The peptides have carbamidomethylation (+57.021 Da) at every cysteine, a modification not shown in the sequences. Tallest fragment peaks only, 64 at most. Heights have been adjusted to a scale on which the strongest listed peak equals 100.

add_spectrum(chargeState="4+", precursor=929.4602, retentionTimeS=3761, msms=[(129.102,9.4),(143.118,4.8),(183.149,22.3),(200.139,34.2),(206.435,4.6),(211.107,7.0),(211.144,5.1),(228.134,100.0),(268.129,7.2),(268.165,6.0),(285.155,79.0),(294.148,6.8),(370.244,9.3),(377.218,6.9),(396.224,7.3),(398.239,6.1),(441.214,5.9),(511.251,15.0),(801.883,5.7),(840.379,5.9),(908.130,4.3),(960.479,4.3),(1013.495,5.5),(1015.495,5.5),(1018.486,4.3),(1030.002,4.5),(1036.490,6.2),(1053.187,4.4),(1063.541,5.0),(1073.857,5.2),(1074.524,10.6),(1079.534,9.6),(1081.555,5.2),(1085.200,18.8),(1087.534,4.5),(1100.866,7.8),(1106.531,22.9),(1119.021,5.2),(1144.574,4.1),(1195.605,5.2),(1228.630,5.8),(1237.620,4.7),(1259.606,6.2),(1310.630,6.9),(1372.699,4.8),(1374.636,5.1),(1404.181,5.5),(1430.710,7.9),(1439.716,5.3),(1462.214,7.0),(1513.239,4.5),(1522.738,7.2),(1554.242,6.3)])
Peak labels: {"294.148": "y2", "441.214": "y3", "1259.606": "y10", "1374.636": "y11", "1119.021": "y19++", "1404.181": "y24++", "1554.242": "y27++", "1036.490": "y27+++", "1106.531": "y29+++", "228.134": "b2", "285.155": "b3", "398.239": "b4", "1237.620": "b12", "1228.630": "b23++", "129.102": "y1-H2O", "377.218": "y3-CH4SO", "1195.605": "y10-CH4SO", "1310.630": "y11-CH4SO", "211.107": "b2-NH3", "268.129": "b3-NH3", "200.139": "a2", "370.244": "a4", "183.149": "internal IP-CO", "211.144": "internal IP", "268.165": "internal GIP", "396.224": "internal PLGQ", "511.251": "internal PLGQD"}
Best candidate: NLGIPLGQDAEEKIFTTGDVNKDGKLDFEEFM(ox)K
Confidence in the match: fairly high, 90%
PTMs: oxidation on M32 | Formula: C164H256N40O56S | Precursor mass error: -0.5 ppm | Explained intensity: 72% | Organism: Homo sapiens | Precursor neutral mass: 3713.812 Da | Stretches of unproven order: N1-L2, P5-L6, G7-D9, A10-E12, K13-I14, F15-K22, G24-E30, M32-K33

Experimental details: Sample from Homo sapiens. Sample details: clinical group: histologically normal; time: fetal; material: ovary; extract: basic reversed-phase peptide fractionation; method: basic reversed-phase fractionation, LTQ Orbitrap Elite; fraction: 19. Proteins were proteolysed with trypsin. Fragmented using HCD.